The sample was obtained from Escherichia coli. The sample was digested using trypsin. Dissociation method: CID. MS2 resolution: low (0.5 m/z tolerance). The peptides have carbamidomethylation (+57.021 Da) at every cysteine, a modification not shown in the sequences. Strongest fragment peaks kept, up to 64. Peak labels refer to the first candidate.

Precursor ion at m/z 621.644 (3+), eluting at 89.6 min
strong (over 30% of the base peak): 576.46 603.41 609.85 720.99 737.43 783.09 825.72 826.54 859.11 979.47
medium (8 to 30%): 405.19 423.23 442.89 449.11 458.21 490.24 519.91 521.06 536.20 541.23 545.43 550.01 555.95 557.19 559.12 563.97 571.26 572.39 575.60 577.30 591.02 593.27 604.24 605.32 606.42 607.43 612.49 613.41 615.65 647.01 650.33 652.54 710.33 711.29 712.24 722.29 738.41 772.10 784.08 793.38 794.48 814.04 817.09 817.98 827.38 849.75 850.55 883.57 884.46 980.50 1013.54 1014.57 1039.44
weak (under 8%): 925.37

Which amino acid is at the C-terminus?
Residue: lysine (K).

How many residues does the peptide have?
16 amino acid residues.

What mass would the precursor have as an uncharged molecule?
(m/z − 1.00728) × 3 = 1861.910 Da.

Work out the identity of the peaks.
y3-H2O: 405.19
y3: 423.23
y7²⁺: 442.89
b5: 458.21
b9²⁺: 490.24
b10²⁺: 563.97
y9²⁺: 571.26
b11²⁺: 607.43
y5: 650.33
b13²⁺: 720.99
b7: 722.29
y6: 737.43
y6 isotope: 738.41
b14²⁺: 794.48
y14²⁺: 825.72
b15²⁺: 859.11
y7: 884.46
b9: 979.47
b9 isotope: 980.50
y8: 1013.54
y8 isotope: 1014.57

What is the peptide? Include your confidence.
VIGSTTYQEFSNIFEK
Reliability: confident

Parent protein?
ATP-dependent Clp protease ATP-binding subunit ClpA (clpA, P0ABI1), residues 318 to 333.

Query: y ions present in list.
y3, y5, y6, y7, y8, y9 and y14.

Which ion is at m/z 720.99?
Identity of m/z 720.99: b13²⁺ - the first 13 residues (VIGSTTYQEFSNI), charge 2+.

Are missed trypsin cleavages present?
No site was missed.